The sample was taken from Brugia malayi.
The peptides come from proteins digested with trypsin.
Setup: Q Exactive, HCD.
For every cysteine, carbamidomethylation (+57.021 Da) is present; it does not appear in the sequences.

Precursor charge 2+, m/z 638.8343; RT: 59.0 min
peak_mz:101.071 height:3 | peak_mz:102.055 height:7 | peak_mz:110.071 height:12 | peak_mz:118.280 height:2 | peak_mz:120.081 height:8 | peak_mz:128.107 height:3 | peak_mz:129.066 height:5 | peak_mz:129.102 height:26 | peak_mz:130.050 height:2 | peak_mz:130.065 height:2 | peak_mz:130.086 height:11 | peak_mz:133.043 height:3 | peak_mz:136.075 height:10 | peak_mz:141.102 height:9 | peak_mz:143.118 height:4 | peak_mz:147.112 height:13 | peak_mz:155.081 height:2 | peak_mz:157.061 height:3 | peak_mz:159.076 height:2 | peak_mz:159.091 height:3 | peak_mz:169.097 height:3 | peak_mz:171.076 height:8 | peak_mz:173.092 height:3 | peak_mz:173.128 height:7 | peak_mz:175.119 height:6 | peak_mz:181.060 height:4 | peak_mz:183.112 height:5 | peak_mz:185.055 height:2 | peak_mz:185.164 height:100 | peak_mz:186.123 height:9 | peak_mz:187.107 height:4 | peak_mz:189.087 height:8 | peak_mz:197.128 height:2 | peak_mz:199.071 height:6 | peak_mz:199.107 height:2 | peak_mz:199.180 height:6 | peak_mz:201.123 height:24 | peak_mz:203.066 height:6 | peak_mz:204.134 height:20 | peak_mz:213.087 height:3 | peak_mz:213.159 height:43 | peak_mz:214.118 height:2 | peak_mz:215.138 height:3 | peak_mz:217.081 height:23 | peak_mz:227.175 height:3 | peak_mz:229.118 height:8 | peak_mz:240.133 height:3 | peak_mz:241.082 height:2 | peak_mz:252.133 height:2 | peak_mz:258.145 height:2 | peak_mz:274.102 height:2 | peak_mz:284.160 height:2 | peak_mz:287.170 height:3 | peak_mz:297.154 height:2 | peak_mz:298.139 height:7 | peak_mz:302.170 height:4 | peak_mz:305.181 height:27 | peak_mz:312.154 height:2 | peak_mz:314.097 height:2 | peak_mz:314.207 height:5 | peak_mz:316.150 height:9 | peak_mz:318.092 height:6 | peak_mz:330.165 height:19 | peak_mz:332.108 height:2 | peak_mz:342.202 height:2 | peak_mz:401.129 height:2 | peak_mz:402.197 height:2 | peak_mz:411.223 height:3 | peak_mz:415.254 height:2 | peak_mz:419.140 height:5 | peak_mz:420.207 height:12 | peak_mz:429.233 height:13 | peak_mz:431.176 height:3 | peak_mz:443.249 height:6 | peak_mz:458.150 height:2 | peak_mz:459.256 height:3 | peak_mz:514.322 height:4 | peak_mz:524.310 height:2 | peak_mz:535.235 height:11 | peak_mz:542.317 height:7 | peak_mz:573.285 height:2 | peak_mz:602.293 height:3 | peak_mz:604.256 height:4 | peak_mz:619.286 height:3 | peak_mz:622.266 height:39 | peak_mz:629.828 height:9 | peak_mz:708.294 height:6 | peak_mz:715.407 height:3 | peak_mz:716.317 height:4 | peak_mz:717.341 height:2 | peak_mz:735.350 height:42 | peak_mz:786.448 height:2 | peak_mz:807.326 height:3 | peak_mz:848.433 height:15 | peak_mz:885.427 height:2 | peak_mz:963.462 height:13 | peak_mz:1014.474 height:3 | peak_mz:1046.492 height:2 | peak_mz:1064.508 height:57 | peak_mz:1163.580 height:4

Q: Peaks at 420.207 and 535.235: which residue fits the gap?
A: The peaks are 115.028 apart, matching aspartate (D) with residue mass 115.027.

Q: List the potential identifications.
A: IVTDIISDDTGK, confident

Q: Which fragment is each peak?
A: 147.112: y1, 204.134: y2, 305.181: y3, 420.207: y4, 535.235: y5, 622.266: y6, 735.350: y7, 848.433: y8, 963.462: y9, 1064.508: y10, 1163.580: y11, 213.159: b2, 314.207: b3, 429.233: b4, 542.317: b5, 129.102: y1-H2O, 130.086: y1-NH3, 186.123: y2-H2O, 187.107: y2-NH3, 287.170: y3-H2O, 402.197: y4-H2O, 604.256: y6-H2O, 717.341: y7-H2O, 1046.492: y10-H2O, 573.285: y11-H2O++, 411.223: b4-H2O, 524.310: b5-H2O, 185.164: a2, 514.322: a5, 629.828: parent-H2O++, 159.076: internal-TG, 173.128: internal-VT-CO, 183.112: internal-VT-H2O, 185.055: internal-SD-H2O, 189.087: internal-TD-CO, 199.071: internal-TD-H2O, 199.180: internal-II-CO, 201.123: internal-VT, 203.066: internal-SD, 217.081: internal-TD, 227.175: internal-II, 229.118: internal-DI, 274.102: internal-DTG, 298.139: internal-VTD-H2O, 312.154: internal-TDI-H2O, 314.097: internal-DDT-H2O, 316.150: internal-VTD, 318.092: internal-SDD, 330.165: internal-TDI, 332.108: internal-DDT, 342.202: internal-DII, 419.140: internal-SDDT, 431.176: internal-ISDD, 443.249: internal-TDII